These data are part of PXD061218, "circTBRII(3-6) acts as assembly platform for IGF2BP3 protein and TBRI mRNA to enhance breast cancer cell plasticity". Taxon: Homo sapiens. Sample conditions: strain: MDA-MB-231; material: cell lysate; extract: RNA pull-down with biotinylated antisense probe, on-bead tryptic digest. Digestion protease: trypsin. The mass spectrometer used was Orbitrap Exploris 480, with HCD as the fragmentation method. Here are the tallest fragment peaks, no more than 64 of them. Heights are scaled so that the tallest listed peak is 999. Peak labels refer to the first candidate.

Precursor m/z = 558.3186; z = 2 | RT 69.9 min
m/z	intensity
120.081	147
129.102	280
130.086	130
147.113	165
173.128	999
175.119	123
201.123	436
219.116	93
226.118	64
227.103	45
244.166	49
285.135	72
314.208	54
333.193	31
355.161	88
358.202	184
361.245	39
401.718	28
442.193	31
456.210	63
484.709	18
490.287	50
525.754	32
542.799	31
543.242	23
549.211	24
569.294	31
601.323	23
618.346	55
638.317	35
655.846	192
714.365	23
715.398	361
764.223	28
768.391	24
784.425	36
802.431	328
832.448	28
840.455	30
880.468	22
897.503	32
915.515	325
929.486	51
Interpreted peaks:
  129.10 y1-H2O
  130.09 y1-NH3
  147.11 y1
  173.13 a2
  201.12 b2
  226.12 int(PQ)
  314.21 b3
  355.16 int(PQE)
  358.20 y6²⁺
  361.25 y3
  401.72 y7²⁺
  442.19 int(SPQE)
  456.21 int(PQET)
  490.29 y4
  569.29 int(PQETL)
  601.32 y5-NH3
  618.35 y5
  715.40 y6
  784.43 y7-H2O
  802.43 y7
  897.50 y8-H2O
  915.52 y8
Best candidate: SILSPQETLK (very strong)
Modified residues: none | Calculated monoisotopic mass: 1114.6234 Da | Share of listed intensity explained: 77% | Bond coverage: 7 of 9 | Protein match: Mitochondrial genome maintenance exonuclease 1 (MGME1, Q9BQP7) | Position in protein: 185-194 | Species: Homo sapiens | Measured neutral mass: 1114.623 Da